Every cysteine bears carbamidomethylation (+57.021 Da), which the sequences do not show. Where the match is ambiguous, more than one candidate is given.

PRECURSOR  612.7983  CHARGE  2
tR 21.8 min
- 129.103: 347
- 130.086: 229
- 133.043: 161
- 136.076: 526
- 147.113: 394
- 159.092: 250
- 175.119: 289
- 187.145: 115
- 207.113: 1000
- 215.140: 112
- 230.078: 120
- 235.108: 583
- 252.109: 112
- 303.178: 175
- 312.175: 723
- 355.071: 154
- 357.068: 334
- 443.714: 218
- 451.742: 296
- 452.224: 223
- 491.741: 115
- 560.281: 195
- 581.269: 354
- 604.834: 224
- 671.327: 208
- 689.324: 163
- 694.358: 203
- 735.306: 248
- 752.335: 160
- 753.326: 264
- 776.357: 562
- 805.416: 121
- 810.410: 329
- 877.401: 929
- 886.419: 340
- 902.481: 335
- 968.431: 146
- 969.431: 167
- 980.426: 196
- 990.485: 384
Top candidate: SFLTSENAAER
Confidence in the match: very high
Formula: C51H81N15O20
Monoisotopic mass: 1223.5782 Da
Share of listed intensity explained: 34%
Bonds covered: 6 of 10
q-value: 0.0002
Observed mass: 1223.582 Da
Ions assigned:
- 129.103: 347 <none>
- 130.086: 229 <none>
- 133.043: 161 <none>
- 136.076: 526 <none>
- 147.113: 394 <none>
- 159.092: 250 <none>
- 175.119: 289 <y1+>
- 187.145: 115 <none>
- 207.113: 1000 <a2+>
- 215.140: 112 <none>
- 230.078: 120 <none>
- 235.108: 583 <b2+>
- 252.109: 112 <none>
- 303.178: 175 <none>
- 312.175: 723 <none>
- 355.071: 154 <none>
- 357.068: 334 <none>
- 443.714: 218 <none>
- 451.742: 296 <none>
- 452.224: 223 <none>
- 491.741: 115 <none>
- 560.281: 195 <y5+>
- 581.269: 354 <none>
- 604.834: 224 <none>
- 671.327: 208 <none>
- 689.324: 163 <y6+>
- 694.358: 203 <none>
- 735.306: 248 <none>
- 752.335: 160 <none>
- 753.326: 264 <none>
- 776.357: 562 <y7+>
- 805.416: 121 <none>
- 810.410: 329 <none>
- 877.401: 929 <y8+>
- 886.419: 340 <none>
- 902.481: 335 <none>
- 968.431: 146 <none>
- 969.431: 167 <none>
- 980.426: 196 <none>
- 990.485: 384 <y9+>
Probably mixed in: TNIHDNGINCLEYNR, charge 3, m/z 611.62; its peaks: y3+ (452.22), b5+ (581.27), y5+ (694.36), b7+ (752.34), y7+ (968.43)

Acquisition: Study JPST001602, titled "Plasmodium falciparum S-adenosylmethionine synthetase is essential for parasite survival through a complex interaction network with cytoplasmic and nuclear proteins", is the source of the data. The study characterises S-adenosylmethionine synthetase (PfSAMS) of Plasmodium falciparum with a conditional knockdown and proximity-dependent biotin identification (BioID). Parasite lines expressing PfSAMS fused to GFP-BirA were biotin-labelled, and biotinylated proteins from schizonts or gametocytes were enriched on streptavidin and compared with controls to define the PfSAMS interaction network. The sample was digested using trypsin. The technique used to fragment the peptides was HCD.